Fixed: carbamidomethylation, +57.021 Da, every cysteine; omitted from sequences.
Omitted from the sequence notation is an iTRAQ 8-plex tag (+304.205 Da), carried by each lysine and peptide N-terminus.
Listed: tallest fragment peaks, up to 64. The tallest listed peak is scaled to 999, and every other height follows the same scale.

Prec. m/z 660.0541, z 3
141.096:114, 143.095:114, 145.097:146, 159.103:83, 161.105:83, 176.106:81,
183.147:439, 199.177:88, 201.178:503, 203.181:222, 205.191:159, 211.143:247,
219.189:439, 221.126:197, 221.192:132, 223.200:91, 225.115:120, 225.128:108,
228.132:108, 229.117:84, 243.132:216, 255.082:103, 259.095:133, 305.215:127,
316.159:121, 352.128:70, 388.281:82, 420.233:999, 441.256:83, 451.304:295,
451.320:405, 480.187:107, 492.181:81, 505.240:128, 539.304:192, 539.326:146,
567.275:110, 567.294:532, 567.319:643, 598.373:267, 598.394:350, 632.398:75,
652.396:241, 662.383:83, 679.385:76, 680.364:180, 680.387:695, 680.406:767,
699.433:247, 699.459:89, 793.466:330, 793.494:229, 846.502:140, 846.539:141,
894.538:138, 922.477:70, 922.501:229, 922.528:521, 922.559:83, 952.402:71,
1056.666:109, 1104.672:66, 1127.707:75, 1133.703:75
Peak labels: 451.320: y1 +K; 598.394: y2 +F; 699.433: y3 +T; 846.502: y4 +F; 420.233: b1 +D; 567.319: b2 +F; 680.387: b3 +L; 793.466: b4 +L; 922.528: b5 +E; 662.383: b3-H2O; 539.304: a2; 652.396: a3; 305.215: tag ion
ID: DFLLEPLFTFK, high
Modifications: only the fixed ones
Calculated monoisotopic mass: 1977.1437 Da
Error: -1.6 ppm
Explained intensity: 37%
Bonds covered: 9 of 10
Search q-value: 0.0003
Observed mass: 1977.140 Da
Residues whose order the peaks leave open: P6-L7

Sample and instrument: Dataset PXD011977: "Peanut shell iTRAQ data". Species sampled: Arachis hypogaea. Recorded for this sample: run type: fraction series; material: shell; extract: high-pH reversed-phase peptide fraction; itraq channels: mixed treatment conditions. Proteolysis: trypsin. The mass spectrometer was TripleTOF 5600.